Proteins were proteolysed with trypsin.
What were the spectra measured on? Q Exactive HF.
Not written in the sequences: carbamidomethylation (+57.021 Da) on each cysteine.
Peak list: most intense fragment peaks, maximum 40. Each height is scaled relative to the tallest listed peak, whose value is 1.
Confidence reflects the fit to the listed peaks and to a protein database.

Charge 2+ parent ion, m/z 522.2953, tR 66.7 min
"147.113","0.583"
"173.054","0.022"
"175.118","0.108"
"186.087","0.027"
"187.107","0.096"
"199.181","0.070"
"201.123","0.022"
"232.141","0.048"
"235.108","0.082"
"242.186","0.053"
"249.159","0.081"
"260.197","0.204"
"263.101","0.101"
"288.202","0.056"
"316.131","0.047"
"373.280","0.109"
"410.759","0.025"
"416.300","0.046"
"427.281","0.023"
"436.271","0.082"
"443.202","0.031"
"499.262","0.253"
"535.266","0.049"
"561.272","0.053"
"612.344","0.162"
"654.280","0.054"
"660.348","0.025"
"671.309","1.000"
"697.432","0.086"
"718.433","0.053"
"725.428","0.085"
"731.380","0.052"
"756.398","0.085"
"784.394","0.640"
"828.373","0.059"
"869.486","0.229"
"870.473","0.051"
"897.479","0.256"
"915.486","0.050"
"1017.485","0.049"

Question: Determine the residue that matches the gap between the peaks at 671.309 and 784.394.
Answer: For a gap of 113.085, the match is leucine or isoleucine (L/I), with residue mass 113.084.

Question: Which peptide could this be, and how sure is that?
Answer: GDNRLDLLK
Probability correct: 99%

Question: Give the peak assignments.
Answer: 147.113 -> y1, 173.054 -> b2, 242.186 -> y2-H2O, 260.197 -> y2, 373.280 -> y3, 436.271 -> y7²⁺, 443.202 -> b4, 499.262 -> internal DNRL, 654.280 -> b6-NH3, 671.309 -> b6, 756.398 -> a7, 784.394 -> b7, 869.486 -> a8, 897.479 -> b8

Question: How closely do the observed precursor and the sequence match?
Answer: Referenced to the computed m/z of 522.2958, the error is -1.0 ppm.

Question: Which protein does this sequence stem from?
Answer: Isoleucine--tRNA ligase, cytoplasmic (IARS1, P41252), residues 1105 to 1113.

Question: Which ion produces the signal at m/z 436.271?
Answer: Assignment for m/z 436.271: y7²⁺, i.e. the last 7 residues (NRLDLLK), charge 2+.

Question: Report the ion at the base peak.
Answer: The peak at m/z 671.309 comes from b6, that is, the first 6 residues (GDNRLD), charge 1+.